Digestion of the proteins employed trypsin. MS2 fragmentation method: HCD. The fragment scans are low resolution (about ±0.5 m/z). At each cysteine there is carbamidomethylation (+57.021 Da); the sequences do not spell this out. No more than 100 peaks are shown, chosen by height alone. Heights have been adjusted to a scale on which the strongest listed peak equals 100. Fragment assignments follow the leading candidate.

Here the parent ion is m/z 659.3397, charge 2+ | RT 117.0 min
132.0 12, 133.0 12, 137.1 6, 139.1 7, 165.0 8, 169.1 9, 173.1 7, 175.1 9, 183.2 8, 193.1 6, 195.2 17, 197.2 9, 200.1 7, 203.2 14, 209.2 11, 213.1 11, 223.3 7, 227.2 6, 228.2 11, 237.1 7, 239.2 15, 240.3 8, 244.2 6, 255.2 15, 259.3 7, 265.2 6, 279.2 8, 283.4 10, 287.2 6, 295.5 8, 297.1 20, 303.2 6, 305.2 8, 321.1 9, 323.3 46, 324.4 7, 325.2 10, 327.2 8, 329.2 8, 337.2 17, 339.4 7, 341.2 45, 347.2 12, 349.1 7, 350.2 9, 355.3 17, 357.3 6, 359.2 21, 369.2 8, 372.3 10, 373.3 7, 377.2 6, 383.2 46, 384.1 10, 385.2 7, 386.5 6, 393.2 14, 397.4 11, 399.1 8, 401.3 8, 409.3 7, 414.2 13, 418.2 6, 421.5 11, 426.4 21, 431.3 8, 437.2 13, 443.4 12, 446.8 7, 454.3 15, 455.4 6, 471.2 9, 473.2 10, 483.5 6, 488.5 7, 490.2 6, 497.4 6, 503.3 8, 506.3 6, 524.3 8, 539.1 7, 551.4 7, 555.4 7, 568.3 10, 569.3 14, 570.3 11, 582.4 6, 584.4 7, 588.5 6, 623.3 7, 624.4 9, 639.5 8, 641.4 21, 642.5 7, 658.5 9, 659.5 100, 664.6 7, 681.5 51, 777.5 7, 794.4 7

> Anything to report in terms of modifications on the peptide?
Yes, the peptide has cyclisation to pyroglutamate on the N-terminus and oxidation on M10.

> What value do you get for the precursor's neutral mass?
The expression (m/z − 1.00728) × 2 evaluates to 1316.665 Da.

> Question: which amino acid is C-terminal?
Leucine or isoleucine, L/I.

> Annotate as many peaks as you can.
203.2 [y(2)], 213.1 [b(2)], 323.3 [b(3)-H2O], 341.2 [b(3)], 350.2 [y(3)], 437.2 [y(4) or b(4)-NH3], 454.3 [b(4)], 506.3 [y(5)-H2O], 524.3 [y(5)], 568.3 [b(5)], 681.5 [b(6)]

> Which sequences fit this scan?
(-17.03)-QTQINLLSSM(+15.99)AI
Est. probability: 99%